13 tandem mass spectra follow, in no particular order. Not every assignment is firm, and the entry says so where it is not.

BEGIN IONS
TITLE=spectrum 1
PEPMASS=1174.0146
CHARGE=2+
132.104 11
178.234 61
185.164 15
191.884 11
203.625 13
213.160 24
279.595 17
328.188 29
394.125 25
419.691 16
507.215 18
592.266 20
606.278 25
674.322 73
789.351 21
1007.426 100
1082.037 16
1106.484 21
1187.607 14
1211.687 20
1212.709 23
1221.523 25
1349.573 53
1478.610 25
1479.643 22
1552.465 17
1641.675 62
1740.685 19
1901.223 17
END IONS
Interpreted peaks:
- a2, 185.164
- b2, 213.160
- b3, 328.188
- internal DYD, 394.125
- b5, 606.278
- y6, 674.322
- y7, 789.351
- y9, 1007.426
- y10, 1106.484
- y11, 1221.523
- y12, 1349.573
- y13, 1478.610
- y14, 1641.675
Putative peptide: VIDYDVYEQDVSMDGAENQR with an M+1 precursor
Match probability: 0.99
Monoisotopic mass: 2345.0118 Da | Protein match: Uncharacterized protein LOC113492339 isoform X1 (LOC113492339, A0A7E5VBF2) | Protein's organism: Trichoplusia ni

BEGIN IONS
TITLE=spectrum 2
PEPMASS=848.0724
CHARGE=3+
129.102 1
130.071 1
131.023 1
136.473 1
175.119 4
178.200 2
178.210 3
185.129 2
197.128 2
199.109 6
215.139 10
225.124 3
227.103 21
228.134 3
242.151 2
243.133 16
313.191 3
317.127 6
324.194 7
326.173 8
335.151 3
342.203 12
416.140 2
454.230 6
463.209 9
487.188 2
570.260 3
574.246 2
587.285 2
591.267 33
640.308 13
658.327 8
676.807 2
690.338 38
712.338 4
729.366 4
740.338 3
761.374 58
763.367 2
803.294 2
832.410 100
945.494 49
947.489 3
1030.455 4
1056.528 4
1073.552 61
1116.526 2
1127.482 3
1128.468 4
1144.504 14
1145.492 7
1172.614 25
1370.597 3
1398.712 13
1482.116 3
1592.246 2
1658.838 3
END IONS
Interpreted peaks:
- y1, 175.119
- internal LA, 185.129
- internal PE-CO, 199.109
- a2, 215.139
- b2-H2O, 225.124
- internal PE, 227.103
- internal VQ, 228.134
- internal QL, 242.151
- b2, 243.133
- internal MNA, 317.127
- b3-H2O, 324.194
- internal PEV, 326.173
- y2, 335.151
- b3, 342.203
- internal N(+0.98)GEN, 416.140
- internal PEVQ, 454.230
- y3, 463.209
- b5-NH3, 570.260
- y4-NH3, 574.246
- b5, 587.285
- y4, 591.267
- b6-H2O, 640.308
- b6, 658.327
- y5, 690.338
- b7-NH3, 712.338
- b7, 729.366
- y6, 761.374
- y7, 832.410
- y8, 945.494
- b10, 1030.455
- y9-NH3, 1056.528
- y9, 1073.552
- b11-NH3, 1127.482
- b11, 1144.504
- y10, 1172.614
- b13, 1370.597
- y12, 1398.712
Putative peptide: ELVMNAAN(+0.98)GENPEVQLAAVQQC(+57.02)R
Match probability: 0.95
Monoisotopic mass: 2541.1952 Da | Error: +0.1 ppm | Protein match: Importin subunit alpha (LOC113493033, A0A7E5VE87) | Protein's organism: Trichoplusia ni

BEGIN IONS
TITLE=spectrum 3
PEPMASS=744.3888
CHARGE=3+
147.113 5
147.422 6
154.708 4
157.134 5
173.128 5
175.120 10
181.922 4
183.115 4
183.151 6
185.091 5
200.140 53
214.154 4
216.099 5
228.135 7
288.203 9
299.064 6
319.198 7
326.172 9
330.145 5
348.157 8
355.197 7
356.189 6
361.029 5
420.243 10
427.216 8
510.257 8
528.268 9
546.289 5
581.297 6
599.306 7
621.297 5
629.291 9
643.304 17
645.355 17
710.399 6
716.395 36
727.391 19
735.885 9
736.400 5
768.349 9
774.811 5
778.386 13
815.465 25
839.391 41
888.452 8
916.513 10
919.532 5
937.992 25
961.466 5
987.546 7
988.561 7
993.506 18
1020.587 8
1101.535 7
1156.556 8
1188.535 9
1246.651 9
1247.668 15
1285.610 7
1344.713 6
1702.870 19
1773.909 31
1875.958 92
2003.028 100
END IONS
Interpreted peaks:
- y1, 175.120
- a2, 200.140
- b2, 228.135
- y2, 288.203
- b3, 356.189
- y4, 546.289
- b6-H2O, 581.297
- b6, 599.306
- y5, 645.355
- y6, 716.395
- y7, 815.465
- y8, 916.513
- y18²⁺, 937.992
- y9, 987.546
- y19-NH3²⁺, 993.506
- y12, 1246.651
- y16, 1702.870
- y17, 1773.909
- y19, 2003.028
Putative peptide: NLQTAANRN(+0.98)STAATVAVEELR with an M+1 precursor
Match probability: 0.55
Other candidates: NLQTAAN(+0.98)RNSTAATVAVEELR with an M+1 precursor (prob. 0.35)
Protein match: Lamin-C-like (LOC113501742, A0A7E5WDM1) | Protein's organism: Trichoplusia ni

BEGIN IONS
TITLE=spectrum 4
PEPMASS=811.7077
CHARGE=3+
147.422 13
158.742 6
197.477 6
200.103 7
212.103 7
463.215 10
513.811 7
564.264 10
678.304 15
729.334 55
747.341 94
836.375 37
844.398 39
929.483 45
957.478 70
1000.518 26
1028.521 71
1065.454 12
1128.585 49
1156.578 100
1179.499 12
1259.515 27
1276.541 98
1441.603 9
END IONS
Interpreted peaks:
- internal AQ, 200.103
- internal PN, 212.103
- y4, 463.215
- y5, 564.264
- y6, 678.304
- b6-H2O, 729.334
- b6, 747.341
- y8, 836.375
- b7, 844.398
- a8, 929.483
- b8, 957.478
- a9, 1000.518
- b9, 1028.521
- y10, 1065.454
- a10, 1128.585
- b10, 1156.578
- y11, 1179.499
- y12-NH3, 1259.515
- y12, 1276.541
Putative peptide: WRETSSPIAQPNNDSANTSNDK with an M+1 precursor
Match probability: 0.98
Monoisotopic mass: 2431.1000 Da | Protein match: Eukaryotic translation initiation factor 4E transporter-like isoform X1 (LOC113502900, A0A7E5WID0) | Protein's organism: Trichoplusia ni

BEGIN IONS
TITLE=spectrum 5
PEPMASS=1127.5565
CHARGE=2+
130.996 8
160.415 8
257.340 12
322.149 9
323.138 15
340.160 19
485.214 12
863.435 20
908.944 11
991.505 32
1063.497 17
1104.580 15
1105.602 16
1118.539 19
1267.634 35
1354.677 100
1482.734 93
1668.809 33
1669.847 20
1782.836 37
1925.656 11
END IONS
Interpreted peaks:
- b3-H2O, 340.160
- y7, 863.435
- y8, 991.505
- y9, 1104.580
- precursor-NH3²⁺, 1118.539
- y10, 1267.634
- y11, 1354.677
- y12, 1482.734
- y13, 1668.809
- y14, 1782.836
Putative peptide: QTQINWQSYLQSQMITQR with an M+1 precursor
Match probability: 0.90
Monoisotopic mass: 2252.1008 Da

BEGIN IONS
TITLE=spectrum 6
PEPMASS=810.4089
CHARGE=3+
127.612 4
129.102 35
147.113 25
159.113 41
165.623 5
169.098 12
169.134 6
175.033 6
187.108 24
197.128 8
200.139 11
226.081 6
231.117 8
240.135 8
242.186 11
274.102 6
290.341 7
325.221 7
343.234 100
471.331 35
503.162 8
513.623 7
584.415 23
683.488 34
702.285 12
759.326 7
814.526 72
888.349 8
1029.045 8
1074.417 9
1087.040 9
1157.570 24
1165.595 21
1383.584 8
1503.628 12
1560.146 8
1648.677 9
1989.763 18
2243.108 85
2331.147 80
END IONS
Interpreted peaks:
- y1-H2O, 129.102
- y1, 147.113
- a2, 159.113
- b2-H2O, 169.098
- internal PV-CO, 169.134
- b2, 187.108
- internal PV, 197.128
- internal MV, 231.117
- b3-H2O, 240.135
- internal IK, 242.186
- internal SAD, 274.102
- y3, 343.234
- y4, 471.331
- y5, 584.415
- y6, 683.488
- y7, 814.526
- y18²⁺, 1029.045
- y21²⁺, 1165.595
- y20, 2243.108
Putative peptide: VSADDEWRN(+0.98)GAGENIMVIKPVK
Match probability: 0.70
Other candidates: VSADDEWRNGAGEN(+0.98)IMVIKPVK (prob. 0.05)

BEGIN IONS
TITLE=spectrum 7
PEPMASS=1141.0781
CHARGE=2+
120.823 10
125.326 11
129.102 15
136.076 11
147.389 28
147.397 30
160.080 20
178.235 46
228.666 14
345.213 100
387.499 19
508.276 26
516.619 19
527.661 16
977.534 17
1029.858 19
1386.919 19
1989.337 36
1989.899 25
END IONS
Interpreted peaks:
- y1-H2O, 129.102
- Y immonium, 136.076
- y3, 345.213
- y4, 508.276
- y9, 977.534
Putative peptide: KYTDLTSFEAFPTSAIYPTK with an M+1 precursor
Match probability: 0.60

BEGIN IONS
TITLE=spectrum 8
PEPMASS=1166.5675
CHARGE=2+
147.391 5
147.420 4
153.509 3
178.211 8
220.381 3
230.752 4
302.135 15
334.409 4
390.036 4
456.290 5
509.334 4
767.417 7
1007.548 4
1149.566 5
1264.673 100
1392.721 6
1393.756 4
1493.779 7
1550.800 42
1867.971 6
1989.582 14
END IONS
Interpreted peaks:
- b3, 302.135
- y7, 767.417
- y12, 1264.673
- y13, 1392.721
- y14, 1493.779
- y15, 1550.800
Putative peptide: SDVYTSQGTQPESLASHASLPR with an M+1 precursor
Match probability: 0.90
Monoisotopic mass: 2330.1139 Da | Protein match: Transformer-2 protein homolog beta isoform X1 (LOC113491942, A0A7E5V9M5) | Protein's organism: Trichoplusia ni

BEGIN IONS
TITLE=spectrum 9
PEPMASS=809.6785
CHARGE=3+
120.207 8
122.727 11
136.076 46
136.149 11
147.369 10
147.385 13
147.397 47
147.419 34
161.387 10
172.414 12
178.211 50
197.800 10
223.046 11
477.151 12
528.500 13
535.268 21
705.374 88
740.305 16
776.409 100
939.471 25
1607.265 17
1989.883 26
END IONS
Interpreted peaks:
- Y immonium, 136.076
- y4, 535.268
- y6, 705.374
- y7, 776.409
- y8, 939.471
Putative peptide: HSLNGDDASGSDSDEYAGLMTQR with an M+1 precursor
Match probability: 0.60

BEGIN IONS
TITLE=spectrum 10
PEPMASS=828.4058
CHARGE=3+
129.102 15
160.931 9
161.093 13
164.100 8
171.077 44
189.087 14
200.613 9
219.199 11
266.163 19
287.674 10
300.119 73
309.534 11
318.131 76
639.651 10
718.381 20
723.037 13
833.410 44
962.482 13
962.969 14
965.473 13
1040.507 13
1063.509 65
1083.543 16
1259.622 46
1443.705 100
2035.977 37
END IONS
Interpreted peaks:
- y1-H2O, 129.102
- a2, 161.093
- b2-H2O, 171.077
- b2, 189.087
- internal HK, 266.163
- b3-H2O, 300.119
- b3, 318.131
- y6, 718.381
- y7, 833.410
- y17²⁺, 962.969
- b9, 1040.507
- y9, 1063.509
- y19²⁺, 1083.543
- y11, 1259.622
- y13, 1443.705
- y18-NH3, 2035.977
Putative peptide: STEIQSEHKPSPVTEN(+0.98)NQSNKK
Match probability: 0.80

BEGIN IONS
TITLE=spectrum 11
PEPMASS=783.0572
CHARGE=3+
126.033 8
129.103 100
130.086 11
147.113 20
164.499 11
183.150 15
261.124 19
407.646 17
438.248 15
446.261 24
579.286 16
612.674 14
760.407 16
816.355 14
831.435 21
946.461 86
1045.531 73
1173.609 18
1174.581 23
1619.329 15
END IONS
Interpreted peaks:
- y1-H2O, 129.103
- y1-NH3, 130.086
- y1, 147.113
- internal PY, 261.124
- y4, 446.261
- b11-NH3²⁺, 579.286
- y6, 760.407
- y7, 831.435
- y8, 946.461
- y9, 1045.531
- y10, 1173.609
- b11, 1174.581
Putative peptide: KVPYPSDTQSAQVDAQWAEVK
Match probability: 0.90
Monoisotopic mass: 2346.1492 Da | Error: +0.2 ppm | Protein match: ATP synthase subunit d, mitochondrial (LOC113498054, A0A7E5W0A6) | Protein's organism: Trichoplusia ni

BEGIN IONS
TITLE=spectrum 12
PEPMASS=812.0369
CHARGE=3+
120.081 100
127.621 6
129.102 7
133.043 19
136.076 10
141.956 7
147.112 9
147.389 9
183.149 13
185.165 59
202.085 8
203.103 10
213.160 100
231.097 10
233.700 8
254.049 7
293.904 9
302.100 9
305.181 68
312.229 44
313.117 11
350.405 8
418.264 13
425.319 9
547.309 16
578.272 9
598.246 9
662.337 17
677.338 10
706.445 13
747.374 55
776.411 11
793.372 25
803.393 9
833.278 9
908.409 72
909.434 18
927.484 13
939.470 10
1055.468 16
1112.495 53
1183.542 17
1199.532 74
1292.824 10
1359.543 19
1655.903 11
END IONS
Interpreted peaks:
- F immonium, 120.081
- y1-H2O, 129.102
- C(cam) immonium, 133.043
- y1, 147.112
- a2, 185.165
- b2, 213.160
- internal N(+0.98)GE, 302.100
- y3, 305.181
- b3, 312.229
- y4, 418.264
- b4, 425.319
- y5, 547.309
- y6, 662.337
- y7, 793.372
- y8, 908.409
- b10, 927.484
- y9, 1055.468
- y10, 1112.495
- y11, 1199.532
- y12, 1359.543
Putative peptide: VLVIN(+0.98)GEGGSFC(+57.02)SGFDMDEIGTK with an M+1 precursor
Match probability: 0.90
Monoisotopic mass: 2432.0876 Da | Protein match: Uncharacterized protein LOC113494172 (LOC113494172, A0A7E5VJ06) | Protein's organism: Trichoplusia ni

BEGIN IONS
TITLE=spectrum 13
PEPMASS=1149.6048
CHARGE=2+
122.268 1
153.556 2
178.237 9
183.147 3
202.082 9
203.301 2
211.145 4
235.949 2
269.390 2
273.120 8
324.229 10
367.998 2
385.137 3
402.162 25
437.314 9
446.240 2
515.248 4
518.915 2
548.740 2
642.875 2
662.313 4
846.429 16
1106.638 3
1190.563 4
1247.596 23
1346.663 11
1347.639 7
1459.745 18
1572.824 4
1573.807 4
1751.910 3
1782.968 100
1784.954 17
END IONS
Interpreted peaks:
- b2, 202.082
- internal IP, 211.145
- b3, 273.120
- internal IPI, 324.229
- b4-NH3, 385.137
- b4, 402.162
- internal IPII, 437.314
- y4, 446.240
- b5, 515.248
- y6, 662.313
- y8, 846.429
- y11, 1190.563
- y12, 1247.596
- y13, 1346.663
- y14, 1459.745
- y15, 1572.824
- y17, 1782.968
Putative peptide: NSAEIPIILVGTQDAISESSPR with an M+1 precursor
Match probability: 0.99
Monoisotopic mass: 2296.1911 Da

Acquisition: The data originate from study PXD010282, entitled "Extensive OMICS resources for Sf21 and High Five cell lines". Species in the dataset: Spodoptera frugiperda and Trichoplusia ni. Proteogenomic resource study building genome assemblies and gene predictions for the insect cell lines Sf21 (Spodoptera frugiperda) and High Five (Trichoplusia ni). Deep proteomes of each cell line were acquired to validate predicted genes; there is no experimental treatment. Enzymatic digestion was performed using trypsin. The software merged each recognised isotope cluster into one peak at charge 1.